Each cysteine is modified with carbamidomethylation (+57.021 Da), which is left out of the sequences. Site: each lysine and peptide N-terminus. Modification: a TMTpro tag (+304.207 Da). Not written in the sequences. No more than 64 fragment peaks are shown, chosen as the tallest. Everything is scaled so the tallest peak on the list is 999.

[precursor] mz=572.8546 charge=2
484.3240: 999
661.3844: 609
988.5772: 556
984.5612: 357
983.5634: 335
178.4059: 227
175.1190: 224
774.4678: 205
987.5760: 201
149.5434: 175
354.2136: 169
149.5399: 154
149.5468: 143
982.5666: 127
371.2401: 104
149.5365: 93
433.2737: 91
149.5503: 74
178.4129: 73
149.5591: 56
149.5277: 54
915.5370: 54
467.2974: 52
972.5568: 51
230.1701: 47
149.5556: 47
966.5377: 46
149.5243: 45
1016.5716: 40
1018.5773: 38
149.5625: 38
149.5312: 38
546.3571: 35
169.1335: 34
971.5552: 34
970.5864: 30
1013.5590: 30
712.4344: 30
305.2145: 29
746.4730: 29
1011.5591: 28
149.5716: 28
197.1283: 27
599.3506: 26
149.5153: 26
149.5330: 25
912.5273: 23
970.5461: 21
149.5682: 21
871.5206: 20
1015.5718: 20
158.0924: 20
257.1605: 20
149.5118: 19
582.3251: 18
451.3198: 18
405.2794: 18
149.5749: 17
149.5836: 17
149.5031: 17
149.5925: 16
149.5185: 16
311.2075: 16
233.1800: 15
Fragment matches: 175.1190: y1 +R | 371.2401: y3 +PV | 484.3240: y4 +L | 599.3506: y5 +D | 712.4344: y6 +L | 433.2737: b1 +Q | 546.3571: b2 +L | 661.3844: b3 +D | 774.4678: b4 +L | 871.5206: b5 +P | 970.5864: b6 +V | 158.0924: y1-NH3 | 257.1605: y2-NH3 | 354.2136: y3-NH3 | 467.2974: y4-NH3 | 582.3251: y5-NH3 | 405.2794: a1 | 746.4730: a4 | 169.1335: internal-PV-CO | 197.1283: internal-PV | 305.2145: cleaved tag
Shortlist:
1. QLDLPVR (confidence 99%)
Elemental formula: C45[13C]7H90N12[15N]2O14 | Precursor mass error: +0.9 ppm | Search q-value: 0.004 | Taxon: Homo sapiens | Precursor neutral mass: 1143.695 Da

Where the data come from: The sample was taken from Homo sapiens. Sample conditions: strain: HCT116; material: cell lysate; extract: soluble fraction after 48-58 °C heat gradient; multiplexed treatments: water control, O-acetyl-ADP-ribose, ADP-ribose, nicotinamide, NAD, AMP (1 mM each). The proteins had been digested by trypsin. Instrument: Orbitrap Fusion Lumos; fragmentation: HCD.